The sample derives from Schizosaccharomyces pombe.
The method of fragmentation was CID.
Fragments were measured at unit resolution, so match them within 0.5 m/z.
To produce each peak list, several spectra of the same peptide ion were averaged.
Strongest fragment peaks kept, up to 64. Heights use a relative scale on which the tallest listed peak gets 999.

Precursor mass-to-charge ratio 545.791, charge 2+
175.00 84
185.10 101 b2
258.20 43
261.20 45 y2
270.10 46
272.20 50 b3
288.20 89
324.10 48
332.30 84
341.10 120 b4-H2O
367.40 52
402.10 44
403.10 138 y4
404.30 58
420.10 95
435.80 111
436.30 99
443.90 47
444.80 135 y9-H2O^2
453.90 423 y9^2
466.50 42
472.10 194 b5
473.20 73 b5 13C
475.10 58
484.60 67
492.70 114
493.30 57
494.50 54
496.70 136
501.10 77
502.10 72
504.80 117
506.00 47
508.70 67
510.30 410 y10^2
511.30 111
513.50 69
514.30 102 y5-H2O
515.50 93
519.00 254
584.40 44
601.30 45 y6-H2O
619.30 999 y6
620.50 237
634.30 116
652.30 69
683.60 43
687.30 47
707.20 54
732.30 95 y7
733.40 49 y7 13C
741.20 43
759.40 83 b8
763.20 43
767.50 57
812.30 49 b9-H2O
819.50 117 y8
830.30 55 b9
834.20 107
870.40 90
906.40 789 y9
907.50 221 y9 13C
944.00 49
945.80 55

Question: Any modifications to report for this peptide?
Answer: No, nothing to report.

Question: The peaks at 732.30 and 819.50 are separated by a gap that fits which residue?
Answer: The gap amounts to 87.20; the matching residue is serine (S) at residue mass 87.03.

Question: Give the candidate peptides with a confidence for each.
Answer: AISSISEAANK (99%)

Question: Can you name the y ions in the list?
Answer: y2, y4, y6, y7, y8, y9 and y10.